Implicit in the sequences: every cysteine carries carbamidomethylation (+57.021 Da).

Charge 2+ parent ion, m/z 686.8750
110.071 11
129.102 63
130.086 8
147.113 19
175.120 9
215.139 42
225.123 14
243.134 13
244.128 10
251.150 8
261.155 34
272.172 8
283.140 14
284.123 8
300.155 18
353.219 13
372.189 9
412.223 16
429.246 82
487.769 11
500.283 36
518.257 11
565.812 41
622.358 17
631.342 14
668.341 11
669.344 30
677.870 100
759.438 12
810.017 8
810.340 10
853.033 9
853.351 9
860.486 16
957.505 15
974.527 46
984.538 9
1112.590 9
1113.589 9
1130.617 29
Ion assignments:
| m/z | ion |
|---|---|
| 147.113 | y1 |
| 261.155 | y2 |
| 518.257 | y4 |
| 631.342 | y5 |
| 759.438 | y6 |
| 860.486 | y7 |
| 974.527 | y8 |
| 487.769 | y8 2+ |
| 1130.617 | y10 |
| 565.812 | y10 2+ |
| 622.358 | y11 2+ |
| 243.134 | b2 |
| 300.155 | b3 |
| 984.538 | b9 |
| 1112.590 | b10 |
| 129.102 | y1-H2O |
| 130.086 | y1-NH3 |
| 244.128 | y2-NH3 |
| 372.189 | y3-NH3 |
| 957.505 | y8-NH3 |
| 1113.589 | y10-NH3 |
| 225.123 | b2-H2O |
| 215.139 | a2 |
| 677.870 | parent-H2O 2+ |
Peptide candidates:
#1 ELGVNTKLEQNK | almost certain, 99%
Mass error: -0.3 ppm
Intensity explained: 67%
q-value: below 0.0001
Neutral mass: 1371.735 Da
Order taken from the database: none

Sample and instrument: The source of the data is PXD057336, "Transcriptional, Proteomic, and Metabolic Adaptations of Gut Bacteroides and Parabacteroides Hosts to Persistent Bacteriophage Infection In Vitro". The digest was prepared with trypsin. The peptide ions were fragmented by HCD; the mass spectrometer was Orbitrap Exploris 480.